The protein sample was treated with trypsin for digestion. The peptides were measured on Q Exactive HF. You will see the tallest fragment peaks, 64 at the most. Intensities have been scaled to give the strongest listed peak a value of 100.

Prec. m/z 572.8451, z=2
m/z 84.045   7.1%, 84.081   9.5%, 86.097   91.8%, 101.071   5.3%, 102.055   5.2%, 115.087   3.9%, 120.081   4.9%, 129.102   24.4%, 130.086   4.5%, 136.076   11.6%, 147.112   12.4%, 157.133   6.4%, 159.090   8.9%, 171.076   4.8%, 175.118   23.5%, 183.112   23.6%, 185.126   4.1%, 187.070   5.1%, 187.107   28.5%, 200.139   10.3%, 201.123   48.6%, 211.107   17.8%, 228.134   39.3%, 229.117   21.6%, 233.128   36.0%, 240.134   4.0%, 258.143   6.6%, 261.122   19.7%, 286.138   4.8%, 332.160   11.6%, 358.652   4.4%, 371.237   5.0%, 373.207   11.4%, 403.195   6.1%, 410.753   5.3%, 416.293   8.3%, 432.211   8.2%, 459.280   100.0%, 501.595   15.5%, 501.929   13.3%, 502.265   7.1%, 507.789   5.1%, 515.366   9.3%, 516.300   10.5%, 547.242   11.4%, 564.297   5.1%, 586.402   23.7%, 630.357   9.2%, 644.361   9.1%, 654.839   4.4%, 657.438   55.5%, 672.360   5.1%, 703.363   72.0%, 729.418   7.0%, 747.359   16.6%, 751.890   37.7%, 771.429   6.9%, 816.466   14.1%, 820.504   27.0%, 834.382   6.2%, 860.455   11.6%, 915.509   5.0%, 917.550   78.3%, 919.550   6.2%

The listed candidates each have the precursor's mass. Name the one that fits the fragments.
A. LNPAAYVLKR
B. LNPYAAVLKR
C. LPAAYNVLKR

Candidate B, LNPYAAVLKR.

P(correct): 0.99
Annotated peaks: imm. K-NH3 at 84.081, imm. L/I at 86.097, imm. Y at 136.076, y1 at 175.118, a2 at 200.139, b2-NH3 at 211.107, b2 at 228.134, int(PY-CO) at 233.128, int(PY) at 261.122, int(PYA) at 332.160, int(PYAA) at 403.195, y7²⁺ at 410.753, y3 at 416.293, y8²⁺ at 459.280, int(PYAAV) at 502.265, y9-NH3²⁺ at 507.789, y4 at 515.366, y9²⁺ at 516.300, y5 at 586.402, y6 at 657.438, y7 at 820.504, y8 at 917.550